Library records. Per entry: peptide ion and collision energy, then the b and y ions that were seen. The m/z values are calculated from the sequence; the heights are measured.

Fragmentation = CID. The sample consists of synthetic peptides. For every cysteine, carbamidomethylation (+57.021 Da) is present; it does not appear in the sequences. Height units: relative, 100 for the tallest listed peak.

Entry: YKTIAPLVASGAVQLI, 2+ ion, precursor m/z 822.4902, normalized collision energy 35
	245.1860;3 [y2]
	292.1656;7 [b2]
	373.2445;10 [y3]
	393.2133;3 [b3]
	472.3130;4 [y4]
	479.2920;1 [b9^2]
	506.2973;15 [b4]
	543.3501;2 [y5]
	551.3188;1 [b11^2]
	577.3344;64 [b5]
	600.3715;5 [y6]
	636.3715;2 [b13^2]
	674.3872;4 [b6]
	687.4036;21 [y7]
	700.4008;34 [b14^2]
	756.9429;35 [b15^2]
	758.4407;53 [y8]
	787.4713;15 [b7]
	857.5091;6 [y9]
	886.5397;73 [b8]
	957.5768;35 [b9]
	970.5931;4 [y10]
	1044.6088;13 [b10]
	1067.6459;100 [y11]
	1101.6302;5 [b11]
	1138.6830;37 [y12]
	1172.6674;12 [b12]
	1251.7671;5 [y13]
	1271.7358;38 [b13]
	1352.8148;10 [y14]
	1399.7944;12 [b14]
	1480.9098;1 [y15]
	1512.8784;1 [b15]

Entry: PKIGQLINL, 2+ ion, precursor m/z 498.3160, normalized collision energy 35
	198.6339;1 [b4^2]
	226.1550;16 [b2]
	246.1448;38 [y2]
	319.2052;1 [b6^2]
	339.2391;8 [b3]
	359.2289;8 [y3]
	375.7473;5 [b7^2]
	396.2605;5 [b4]
	432.7687;74 [b8^2]
	449.7896;1 [y8^2]
	472.3130;10 [y4]
	524.3191;16 [b5]
	600.3715;4 [y5]
	637.4032;23 [b6]
	657.3930;4 [y6]
	750.4872;100 [b7]
	770.4771;27 [y7]
	864.5302;7 [b8]
	898.5720;5 [y8]

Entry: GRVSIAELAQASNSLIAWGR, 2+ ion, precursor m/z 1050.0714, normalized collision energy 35
	313.1983;2 [b3]
	400.2303;3 [b4]
	418.2197;12 [y3]
	489.2568;19 [y4]
	513.2905;7 [b10^2]
	513.3143;7 [b5]
	584.3515;12 [b6]
	592.3251;2 [b12^2]
	601.8174;2 [y11^2]
	602.3409;13 [y5]
	637.3360;2 [y12^2]
	649.3466;2 [b13^2]
	692.8626;8 [b14^2]
	693.8781;2 [y13^2]
	713.3940;60 [b7]
	715.4250;15 [y6]
	749.4046;4 [b15^2]
	758.3994;2 [y14^2]
	793.9179;1 [y15^2]
	802.4570;15 [y7]
	805.9467;2 [b16^2]
	826.4781;20 [b8]
	841.4652;4 [b17^2]
	850.4600;5 [y16^2]
	893.9760;2 [y17^2]
	897.5153;23 [b9]
	916.4999;18 [y8]
	934.5049;2 [b18^2]
	943.5101;2 [y18^2]
	963.0156;5 [b19^2]
	1003.5320;39 [y9]
	1021.5607;8 [y19^2]
	1025.5739;31 [b10]
	1074.5691;39 [y10]
	1096.6110;16 [b11]
	1183.6429;9 [b12]
	1202.6277;41 [y11]
	1273.6648;58 [y12]
	1297.6859;13 [b13]
	1384.7179;9 [b14]
	1386.7488;100 [y13]
	1497.8020;21 [b15]
	1515.7914;24 [y14]
	1586.8285;33 [y15]
	1610.8860;29 [b16]
	1681.9232;27 [b17]
	1699.9126;9 [y16]
	1786.9446;9 [y17]
	1868.0024;6 [b18]
	1886.0131;12 [y18]
	1925.0239;14 [b19]

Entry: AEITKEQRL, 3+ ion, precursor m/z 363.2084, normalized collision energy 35
	132.1019;1 [y1]
	201.0870;17 [b2]
	208.6344;1 [y3^2]
	272.1605;1 [b5^2]
	273.1557;1 [y4^2]
	288.2030;1 [y2]
	314.1711;2 [b3]
	337.2032;3 [y5^2]
	387.7271;18 [y6^2]
	400.7111;1 [b7^2]
	415.2187;1 [b4]
	416.2616;1 [y3]
	444.2691;100 [y7^2]
	478.7616;1 [b8^2]
	508.7904;12 [y8^2]
	543.3137;1 [b5]
	545.3042;1 [y4]
	672.3563;1 [b6]
	673.3992;1 [y5]
	774.4468;1 [y6]

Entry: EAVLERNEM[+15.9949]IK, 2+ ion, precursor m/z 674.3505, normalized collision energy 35
	201.0870;11 [b2]
	260.1969;15 [y2]
	300.1554;25 [b3]
	325.6625;1 [y5^2]
	403.7131;7 [y6^2]
	407.2323;33 [y3]
	413.2395;6 [b4]
	468.2344;2 [y7^2]
	471.2380;8 [b8^2]
	524.7764;33 [y8^2]
	536.2748;13 [y4]
	542.2820;34 [b5]
	544.7557;32 [b9^2]
	574.3106;35 [y9^2]
	601.2977;9 [b10^2]
	609.8292;100 [y10^2]
	650.3178;19 [y5]
	698.3832;13 [b6]
	806.4189;65 [y6]
	812.4261;15 [b7]
	935.4615;30 [y7]
	941.4687;80 [b8]
	1048.5455;29 [y8]
	1088.5040;64 [b9]
	1147.6140;5 [y9]
	1201.5881;74 [b10]
	1218.6511;3 [y10]

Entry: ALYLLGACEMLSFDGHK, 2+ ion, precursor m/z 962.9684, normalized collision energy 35
	284.1717;1 [y2]
	341.1932;8 [y3]
	348.1918;15 [b3]
	456.2201;8 [y4]
	461.2758;21 [b4]
	532.2475;1 [y9^2]
	574.3599;10 [b5]
	603.2885;12 [y5]
	612.2628;1 [y10^2]
	631.3813;8 [b6]
	647.7814;2 [y11^2]
	676.2921;7 [y12^2]
	690.3206;40 [y6]
	702.4185;12 [b7]
	732.8341;13 [y13^2]
	789.3762;23 [y14^2]
	803.4046;18 [y7]
	862.4492;8 [b8]
	870.9078;28 [y15^2]
	889.9156;2 [b16^2]
	927.4499;4 [y16^2]
	934.4451;17 [y8]
	991.4918;5 [b9]
	1063.4877;16 [y9]
	1122.5322;13 [b10]
	1223.5183;47 [y10]
	1235.6163;12 [b11]
	1294.5554;24 [y11]
	1322.6483;5 [b12]
	1351.5769;100 [y12]
	1464.6610;25 [y13]
	1469.7167;1 [b13]
	1577.7451;4 [y14]
	1584.7437;3 [b14]
	1641.7651;1 [b15]
	1740.8083;1 [y15]
	1778.8241;3 [b16]

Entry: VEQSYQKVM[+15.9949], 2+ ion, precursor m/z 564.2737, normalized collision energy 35
	166.0532;11 [y1]
	229.1183;24 [b2]
	261.1412;1 [y4^2]
	265.1216;13 [y2]
	342.6729;2 [y5^2]
	357.1768;23 [b3]
	386.1889;1 [y6^2]
	393.2166;49 [y3]
	432.2165;8 [b7^2]
	444.2089;14 [b4]
	450.2182;100 [y7^2]
	481.7507;3 [b8^2]
	514.7395;12 [y8^2]
	521.2752;64 [y4]
	607.2722;20 [b5]
	684.3385;37 [y5]
	735.3308;16 [b6]
	771.3705;67 [y6]
	863.4258;12 [b7]
	899.4291;31 [y7]
	962.4942;52 [b8]
	1028.4717;1 [y8]

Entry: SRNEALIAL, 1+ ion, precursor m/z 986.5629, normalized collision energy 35
	316.2231;1 [y3]
	358.1833;12 [b3]
	429.3072;2 [y4]
	487.2259;63 [b4]
	500.3443;1 [y5]
	558.2631;22 [b5]
	629.3868;3 [y6]
	671.3471;46 [b6]
	743.4298;1 [y7]
	784.4312;67 [b7]
	855.4683;100 [b8]
	899.5309;7 [y8]